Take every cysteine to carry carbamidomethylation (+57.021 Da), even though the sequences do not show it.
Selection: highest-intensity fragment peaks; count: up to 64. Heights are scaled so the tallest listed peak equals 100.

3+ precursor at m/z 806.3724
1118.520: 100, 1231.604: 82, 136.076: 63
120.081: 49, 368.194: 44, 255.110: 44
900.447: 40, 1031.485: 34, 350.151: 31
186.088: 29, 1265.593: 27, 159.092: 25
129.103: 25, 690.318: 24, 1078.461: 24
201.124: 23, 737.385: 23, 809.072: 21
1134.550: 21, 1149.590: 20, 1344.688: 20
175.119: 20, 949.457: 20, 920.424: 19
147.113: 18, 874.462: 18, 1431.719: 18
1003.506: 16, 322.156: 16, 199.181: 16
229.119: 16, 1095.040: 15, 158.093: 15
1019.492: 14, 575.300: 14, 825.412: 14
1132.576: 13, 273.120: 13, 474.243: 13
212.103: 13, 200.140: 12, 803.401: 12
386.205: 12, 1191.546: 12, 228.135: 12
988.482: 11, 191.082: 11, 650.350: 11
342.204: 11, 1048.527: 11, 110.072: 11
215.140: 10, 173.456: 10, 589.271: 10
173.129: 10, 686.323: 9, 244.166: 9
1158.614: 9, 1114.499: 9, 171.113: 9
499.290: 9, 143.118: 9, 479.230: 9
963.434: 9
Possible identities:
1) YEGFGSGGGSTIIIDCLTDNANR - 90%
PTMs: only the fixed ones | Formula: C101H157N29O38S | Calculated monoisotopic mass: 2416.0965 Da | Matched intensity: 27% | Observed mass: 2416.095 Da | Order taken from the database: Y1-I13, N20-N22
Labelled peaks: 120.081 -> imm. F, 136.076 -> imm. Y, 158.093 -> y1-NH3, 175.119 -> y1, 342.204 -> internal IID, 474.243 -> y4, 589.271 -> y5, 690.318 -> y6, 803.401 -> y7, 963.434 -> y8, 1078.461 -> y9, 1118.520 -> y22-H2O++, 1191.546 -> y10

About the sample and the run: The sample: organism: mouse cecal microbiota; treatment: 100% U-13C glucose labelling; medium: deoxygenated M9 medium with 0.3 g/L sodium thioglycolate; setting: anaerobic incubation. Digestion: trypsin. Fragmentation by HCD; spectra measured on Orbitrap Fusion Lumos.